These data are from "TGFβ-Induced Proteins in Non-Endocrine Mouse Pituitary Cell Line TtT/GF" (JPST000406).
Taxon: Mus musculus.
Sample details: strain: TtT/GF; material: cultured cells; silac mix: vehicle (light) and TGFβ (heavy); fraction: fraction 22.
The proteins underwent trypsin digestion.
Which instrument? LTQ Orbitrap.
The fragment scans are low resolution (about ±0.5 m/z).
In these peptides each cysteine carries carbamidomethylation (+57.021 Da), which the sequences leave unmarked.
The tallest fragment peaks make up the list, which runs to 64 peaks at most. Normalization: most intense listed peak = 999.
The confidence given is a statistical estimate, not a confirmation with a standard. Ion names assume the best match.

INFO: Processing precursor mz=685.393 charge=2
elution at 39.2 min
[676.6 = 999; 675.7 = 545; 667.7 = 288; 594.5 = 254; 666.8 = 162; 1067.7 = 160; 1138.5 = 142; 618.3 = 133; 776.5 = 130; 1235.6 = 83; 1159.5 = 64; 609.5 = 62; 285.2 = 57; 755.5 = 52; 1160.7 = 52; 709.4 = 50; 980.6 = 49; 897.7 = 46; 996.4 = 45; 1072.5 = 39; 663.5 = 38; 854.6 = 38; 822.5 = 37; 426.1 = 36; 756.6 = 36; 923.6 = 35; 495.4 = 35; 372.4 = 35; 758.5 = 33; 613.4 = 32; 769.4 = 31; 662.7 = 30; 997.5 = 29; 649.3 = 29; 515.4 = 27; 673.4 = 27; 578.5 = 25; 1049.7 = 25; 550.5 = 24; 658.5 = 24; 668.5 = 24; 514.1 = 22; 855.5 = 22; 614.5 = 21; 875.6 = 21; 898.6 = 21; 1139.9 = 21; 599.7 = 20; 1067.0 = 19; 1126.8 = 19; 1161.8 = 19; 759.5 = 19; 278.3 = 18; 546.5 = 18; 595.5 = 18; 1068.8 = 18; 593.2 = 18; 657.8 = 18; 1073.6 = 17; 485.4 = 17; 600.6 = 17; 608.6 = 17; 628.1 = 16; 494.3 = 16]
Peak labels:
495.4  y4
594.5  y5
709.4  y6
822.5  y7
923.6  y8
980.6  y9
1067.7  y10
1138.5  y11
1235.6  y12
618.3  y12++
776.5  b8
875.6  b9
1049.7  y10-H2O
285.2  b3-H2O
372.4  b4-H2O
758.5  b8-H2O
676.6  p-H2O++
595.5  y5 iso1
1068.8  y10 iso1
Leading candidate: K[+6.0201]PASGTLDVSLNR[+6.0201] - very high
Theoretical neutral mass: 1368.7764 Da
Cleavages seen: 9 of 12
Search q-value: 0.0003
Species: Mus musculus
Precursor neutral mass: 1368.771 Da